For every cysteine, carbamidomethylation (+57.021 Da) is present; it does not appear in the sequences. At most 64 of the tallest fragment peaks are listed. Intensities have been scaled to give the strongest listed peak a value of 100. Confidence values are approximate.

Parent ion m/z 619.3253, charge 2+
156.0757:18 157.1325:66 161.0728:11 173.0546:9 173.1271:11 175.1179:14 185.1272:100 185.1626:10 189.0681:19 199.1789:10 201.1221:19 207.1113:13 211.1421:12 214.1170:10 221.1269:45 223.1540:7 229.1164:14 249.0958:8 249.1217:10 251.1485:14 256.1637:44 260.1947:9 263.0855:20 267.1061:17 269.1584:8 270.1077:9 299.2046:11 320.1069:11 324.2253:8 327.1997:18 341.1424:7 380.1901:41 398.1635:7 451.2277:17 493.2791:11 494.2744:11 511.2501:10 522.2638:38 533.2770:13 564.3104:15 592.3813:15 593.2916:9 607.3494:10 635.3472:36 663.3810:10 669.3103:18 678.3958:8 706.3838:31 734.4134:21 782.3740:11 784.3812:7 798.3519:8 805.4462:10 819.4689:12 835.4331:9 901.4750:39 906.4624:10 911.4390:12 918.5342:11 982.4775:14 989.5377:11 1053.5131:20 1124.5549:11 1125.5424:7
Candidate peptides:
* LAAAIEHIVGDE 99%
Modified residues: none; Elemental formula: C54H88N14O19; Calculated monoisotopic mass: 1236.6350 Da; Mass error: +0.8 ppm; Cleavages seen: 10 of 11; Residues the ladder does not order: D11-E12
Peaks accounted for:
156.0757 18 ?
157.1325 66 a2
161.0728 11 ?
173.0546 9 ?
173.1271 11 ?
175.1179 14 ?
185.1272 100 b2
185.1626 10 ?
189.0681 19 ?
199.1789 10 ?
201.1221 19 ?
207.1113 13 ?
211.1421 12 ?
214.1170 10 AAA internal
221.1269 45 ?
223.1540 7 ?
229.1164 14 ?
249.0958 8 ?
249.1217 10 ?
251.1485 14 ?
256.1637 44 b3
260.1947 9 ?
263.0855 20 y2
267.1061 17 ?
269.1584 8 ?
270.1077 9 ?
299.2046 11 a4
320.1069 11 y3
324.2253 8 ?
327.1997 18 b4
341.1424 7 ?
380.1901 41 IEH internal
398.1635 7 ?
451.2277 17 AIEH internal
493.2791 11 ?
494.2744 11 ?
511.2501 10 ?
522.2638 38 ?
533.2770 13 ?
564.3104 15 ?
592.3813 15 ?
593.2916 9 ?
607.3494 10 ?
635.3472 36 ?
663.3810 10 ?
669.3103 18 y6
678.3958 8 ?
706.3838 31 b7
734.4134 21 ?
782.3740 11 ?
784.3812 7 ?
798.3519 8 y7
805.4462 10 ?
819.4689 12 b8
835.4331 9 ?
901.4750 39 ?
906.4624 10 ?
911.4390 12 y8
918.5342 11 b9
982.4775 14 y9
989.5377 11 ?
1053.5131 20 y10
1124.5549 11 y11
1125.5424 7 ?

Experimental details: The proteins were cleaved with trypsin. These spectra were measured on Q Exactive.